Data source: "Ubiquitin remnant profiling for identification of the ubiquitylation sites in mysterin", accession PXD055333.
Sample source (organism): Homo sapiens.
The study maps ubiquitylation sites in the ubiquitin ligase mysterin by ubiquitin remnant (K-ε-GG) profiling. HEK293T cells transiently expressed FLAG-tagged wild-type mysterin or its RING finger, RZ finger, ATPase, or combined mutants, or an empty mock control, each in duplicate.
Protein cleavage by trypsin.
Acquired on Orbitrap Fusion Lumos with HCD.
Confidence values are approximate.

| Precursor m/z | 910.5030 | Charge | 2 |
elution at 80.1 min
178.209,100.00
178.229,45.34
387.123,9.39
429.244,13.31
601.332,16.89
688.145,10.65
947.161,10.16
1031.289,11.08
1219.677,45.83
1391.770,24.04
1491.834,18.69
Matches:
* SK[+114.0429]VTAPLEC[+57.0215]SFLLLK [60%]
Neutral mass: 1818.991 Da
Peak annotations:
178.209,100.00 "unassigned"
178.229,45.34 "unassigned"
387.123,9.39 "unassigned"
429.244,13.31 "b3"
601.332,16.89 "b5"
688.145,10.65 "unassigned"
947.161,10.16 "unassigned"
1031.289,11.08 "unassigned"
1219.677,45.83 "y10"
1391.770,24.04 "y12"
1491.834,18.69 "unassigned"